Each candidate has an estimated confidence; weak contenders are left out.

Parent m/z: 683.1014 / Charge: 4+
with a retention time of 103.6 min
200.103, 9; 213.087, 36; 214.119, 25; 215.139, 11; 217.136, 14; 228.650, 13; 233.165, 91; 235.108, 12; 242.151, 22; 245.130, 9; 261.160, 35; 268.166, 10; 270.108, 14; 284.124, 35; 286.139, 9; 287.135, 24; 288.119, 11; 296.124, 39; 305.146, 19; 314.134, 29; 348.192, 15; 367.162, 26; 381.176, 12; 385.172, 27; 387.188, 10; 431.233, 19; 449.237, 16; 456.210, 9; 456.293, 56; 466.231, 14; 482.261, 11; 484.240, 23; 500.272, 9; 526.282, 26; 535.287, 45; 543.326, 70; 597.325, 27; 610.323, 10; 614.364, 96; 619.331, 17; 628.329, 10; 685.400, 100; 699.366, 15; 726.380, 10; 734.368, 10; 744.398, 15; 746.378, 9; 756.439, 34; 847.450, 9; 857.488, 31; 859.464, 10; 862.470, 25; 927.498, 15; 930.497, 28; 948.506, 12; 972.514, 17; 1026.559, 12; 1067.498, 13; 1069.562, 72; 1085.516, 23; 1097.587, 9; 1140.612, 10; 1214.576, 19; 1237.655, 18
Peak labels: 456.293 (y4) | 228.650 (y4++) | 543.326 (y5 +S) | 614.364 (y6 +A) | 685.400 (y7 +A) | 756.439 (y8 +A) | 972.514 (y10 +DT) | 1069.562 (y11 +P) | 535.287 (y11++) | 1140.612 (y12 +A) | 1237.655 (y13 +P) | 619.331 (y13++) | 261.160 (b2 +FL) | 744.398 (b7) | 526.282 (y11-H2O++) | 610.323 (y13-H2O++) | 726.380 (b7-H2O) | 233.165 (a2) | 213.087 (int. PD) | 214.119 (int. AAA) | 245.130 (int. FP) | 268.166 (int. LPG) | 270.108 (int. GET-H2O) | 284.124 (int. PGE) | 288.119 (int. GET) | 296.124 (int. PDT-H2O) | 314.134 (int. PDT) | 381.176 (int. PAPD) | 385.172 (int. PGET) | 387.188 (int. GETV) | 456.210 (int. PDTAA) | 484.240 (int. PGETV) | 597.325 (int. PGETVL)
Likeliest peptide: FLPGETVLGSGTADFPAPDTAAASPLAR
Probability: 90%
Modifications: none
Calculated monoisotopic mass: 2728.3708 Da
Precursor mass error: +2.1 ppm
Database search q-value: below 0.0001
Source protein: Nitrogen-fixing NifU domain protein (Pden_0531, A1AZE9)
Residues: 16-43

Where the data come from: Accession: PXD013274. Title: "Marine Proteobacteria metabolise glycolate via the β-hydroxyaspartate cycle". The biological source of the sample is Paracoccus denitrificans PD1222. Sample details: strain: PD1222; material: cells; time: mid-exponential phase; extract: SDS lysate, tryptic peptides (SP3). Proteins were digested with trypsin. The mass spectrometer used for acquisition was Q Exactive.